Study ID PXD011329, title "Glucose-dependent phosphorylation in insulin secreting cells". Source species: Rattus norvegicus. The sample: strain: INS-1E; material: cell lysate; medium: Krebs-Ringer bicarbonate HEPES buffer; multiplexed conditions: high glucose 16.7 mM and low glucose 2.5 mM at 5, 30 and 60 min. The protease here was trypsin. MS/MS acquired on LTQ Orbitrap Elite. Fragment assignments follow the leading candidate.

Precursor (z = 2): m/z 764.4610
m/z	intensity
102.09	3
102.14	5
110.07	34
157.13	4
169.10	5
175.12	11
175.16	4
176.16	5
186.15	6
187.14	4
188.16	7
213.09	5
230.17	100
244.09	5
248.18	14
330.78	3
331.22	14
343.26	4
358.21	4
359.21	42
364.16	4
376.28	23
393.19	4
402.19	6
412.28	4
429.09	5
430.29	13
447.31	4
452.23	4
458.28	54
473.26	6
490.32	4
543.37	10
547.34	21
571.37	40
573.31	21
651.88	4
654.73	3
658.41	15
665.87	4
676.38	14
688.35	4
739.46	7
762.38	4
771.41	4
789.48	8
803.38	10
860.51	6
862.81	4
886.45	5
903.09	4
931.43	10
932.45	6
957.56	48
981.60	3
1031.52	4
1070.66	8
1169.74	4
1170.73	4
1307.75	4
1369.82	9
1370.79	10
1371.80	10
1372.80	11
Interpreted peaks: y1 (376.28), y2 (490.32), y3 (547.34), y4 (676.38), y7 (957.56), b1 (359.21), b2 (458.28), b3 (571.37), a1 (331.22), a2 (430.29), a3 (543.37), internal PA (169.10), tag ion (230.17)
What it could be: {"[TMT6plex]-EVLPALEGNK[TMT6plex]": 0.99}
Modified residues: a TMT 6/10/11-plex tag on the N-terminus and a TMT 6/10/11-plex tag on K10
Chemical formula: C63[13C]8H120N14[15N]2O20
Error: +0.0 ppm
Share of listed intensity explained: 53%
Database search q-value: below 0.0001
Species: Rattus norvegicus
Order not fixed by the main ion series: P4-L6